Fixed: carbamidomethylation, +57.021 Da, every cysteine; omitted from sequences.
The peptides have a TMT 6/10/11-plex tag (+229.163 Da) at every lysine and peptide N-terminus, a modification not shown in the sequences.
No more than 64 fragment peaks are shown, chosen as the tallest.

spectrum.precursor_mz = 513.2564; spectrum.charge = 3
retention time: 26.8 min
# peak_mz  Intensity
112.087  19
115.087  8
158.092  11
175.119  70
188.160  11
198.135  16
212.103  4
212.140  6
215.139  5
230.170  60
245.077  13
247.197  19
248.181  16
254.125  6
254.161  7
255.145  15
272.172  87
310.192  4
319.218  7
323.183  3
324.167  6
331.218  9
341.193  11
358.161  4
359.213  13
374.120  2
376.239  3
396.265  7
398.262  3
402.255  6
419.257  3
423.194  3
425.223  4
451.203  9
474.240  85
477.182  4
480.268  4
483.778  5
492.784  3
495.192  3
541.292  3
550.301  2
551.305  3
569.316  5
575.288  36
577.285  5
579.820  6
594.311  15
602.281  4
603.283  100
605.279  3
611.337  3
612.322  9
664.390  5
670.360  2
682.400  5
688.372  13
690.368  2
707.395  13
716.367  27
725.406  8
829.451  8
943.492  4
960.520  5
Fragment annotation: 175.12: y1 +R | 272.17: y2 +P | 359.21: b1 +E | 474.24: b2 +D | 603.28: b3 +E | 716.37: b4 +I | 829.45: b5 +L | 943.49: b6 +N | 550.30: b7²⁺ +R | 158.09: y1-NH3 | 254.16: y2-H2O | 255.15: y2-NH3 | 341.19: y3-H3PO4 | 611.34: y5-H3PO4 | 419.26: y7-H3PO4²⁺ | 483.78: y8-H3PO4²⁺ | 541.29: b7-H2O²⁺ | 331.22: a1 | 575.29: a3 | 688.37: a4 | 245.08: internal DE | 358.16: internal DEI | 112.09: imm. R-NH3 | 230.17: cleaved tag
Proposed sequence: EDEILNRS(ph)PR
Conf.: secure
Modifications: phosphorylation on S8
Matched intensity: 71%
Bonds covered: 9 of 9
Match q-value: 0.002
Protein: Calnexin (CANX, P27824)
Position in protein: 576-585
Protein's organism: Homo sapiens
Precursor neutral mass: 1536.747 Da

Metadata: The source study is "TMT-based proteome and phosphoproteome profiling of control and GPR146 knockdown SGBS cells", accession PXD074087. Biological source: Homo sapiens. Recorded for this sample: strain: SGBS; material: preadipocyte cells; extract: TiO2-enriched phosphopeptides; multiplexed conditions: control and GPR146 knockdown, 3 replicates each. Digestion enzyme: trypsin. Instrument = Orbitrap Fusion Lumos; fragmentation = HCD.